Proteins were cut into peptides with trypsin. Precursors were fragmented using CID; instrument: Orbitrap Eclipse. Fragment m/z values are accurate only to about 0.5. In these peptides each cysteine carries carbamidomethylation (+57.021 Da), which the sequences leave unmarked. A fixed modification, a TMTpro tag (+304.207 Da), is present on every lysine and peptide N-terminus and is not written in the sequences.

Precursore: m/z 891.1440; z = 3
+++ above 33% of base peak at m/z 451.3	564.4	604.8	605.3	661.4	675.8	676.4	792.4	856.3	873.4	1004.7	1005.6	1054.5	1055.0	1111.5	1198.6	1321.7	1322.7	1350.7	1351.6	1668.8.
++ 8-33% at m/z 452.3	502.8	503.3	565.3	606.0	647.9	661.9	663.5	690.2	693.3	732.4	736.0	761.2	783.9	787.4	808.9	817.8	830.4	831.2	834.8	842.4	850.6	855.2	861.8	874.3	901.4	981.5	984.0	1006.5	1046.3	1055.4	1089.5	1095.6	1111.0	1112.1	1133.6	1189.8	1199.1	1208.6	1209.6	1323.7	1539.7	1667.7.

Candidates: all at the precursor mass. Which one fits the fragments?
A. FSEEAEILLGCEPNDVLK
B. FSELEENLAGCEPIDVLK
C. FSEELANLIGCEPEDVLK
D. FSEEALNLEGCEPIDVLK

The answer is C. Matched b and y ions: 5 for A, 5 for B, 15 for C and 9 for D.

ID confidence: 99%
Assigned peaks: {"y1": 451.3, "y6++": 502.8, "y2": 564.4, "y2 13C": 565.3, "b8++": 604.8, "b9++": 661.4, "y3": 663.5, "y9++": 675.8, "b10++": 690.2, "y10++": 732.4, "b12++": 834.8, "b6": 981.5, "y6": 1004.7, "b16++": 1055.0, "b7": 1095.6, "b17++": 1111.5, "y7": 1133.6, "b8": 1208.6, "b9": 1321.7, "y9": 1350.7, "b12": 1667.7}